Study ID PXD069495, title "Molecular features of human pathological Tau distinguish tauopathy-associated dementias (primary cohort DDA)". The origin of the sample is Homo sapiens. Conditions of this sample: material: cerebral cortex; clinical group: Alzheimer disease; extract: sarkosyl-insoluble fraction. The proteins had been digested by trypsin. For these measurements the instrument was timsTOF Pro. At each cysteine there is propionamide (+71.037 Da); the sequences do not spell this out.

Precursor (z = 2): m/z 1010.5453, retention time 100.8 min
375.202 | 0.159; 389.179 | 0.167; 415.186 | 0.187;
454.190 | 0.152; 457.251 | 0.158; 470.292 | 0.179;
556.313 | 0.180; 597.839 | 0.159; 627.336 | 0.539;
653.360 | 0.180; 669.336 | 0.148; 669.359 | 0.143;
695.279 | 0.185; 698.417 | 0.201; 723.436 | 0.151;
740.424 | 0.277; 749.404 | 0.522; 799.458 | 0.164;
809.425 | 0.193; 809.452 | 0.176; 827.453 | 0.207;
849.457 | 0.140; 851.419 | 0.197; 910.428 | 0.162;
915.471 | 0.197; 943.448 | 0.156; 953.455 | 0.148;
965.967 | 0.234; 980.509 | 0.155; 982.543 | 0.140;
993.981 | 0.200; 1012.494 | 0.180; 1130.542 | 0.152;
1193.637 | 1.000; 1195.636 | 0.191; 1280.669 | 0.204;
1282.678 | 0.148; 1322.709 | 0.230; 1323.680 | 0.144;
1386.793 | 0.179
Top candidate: DLVGLELSPALYPMLFNK
P(correct): 60%
Other candidates: something unlisted [40%]
Measured neutral mass: 2019.076 Da
Interpreted peaks:
375.202 | 0.159 [internal LFN]; 389.179 | 0.167 [?]; 415.186 | 0.187 [?];
454.190 | 0.152 [?]; 457.251 | 0.158 [?]; 470.292 | 0.179 [?];
556.313 | 0.180 [?]; 597.839 | 0.159 [?]; 627.336 | 0.539 [b6];
653.360 | 0.180 [?]; 669.336 | 0.148 [?]; 669.359 | 0.143 [?];
695.279 | 0.185 [?]; 698.417 | 0.201 [?]; 723.436 | 0.151 [?];
740.424 | 0.277 [b7]; 749.404 | 0.522 [y6]; 799.458 | 0.164 [a8];
809.425 | 0.193 [?]; 809.452 | 0.176 [b8-H2O]; 827.453 | 0.207 [b8];
849.457 | 0.140 [?]; 851.419 | 0.197 [?]; 910.428 | 0.162 [?];
915.471 | 0.197 [?]; 943.448 | 0.156 [?]; 953.455 | 0.148 [?];
965.967 | 0.234 [?]; 980.509 | 0.155 [?]; 982.543 | 0.140 [?];
993.981 | 0.200 [?]; 1012.494 | 0.180 [?]; 1130.542 | 0.152 [?];
1193.637 | 1.000 [y10]; 1195.636 | 0.191 [?]; 1280.669 | 0.204 [y11];
1282.678 | 0.148 [?]; 1322.709 | 0.230 [?]; 1323.680 | 0.144 [?];
1386.793 | 0.179 [?]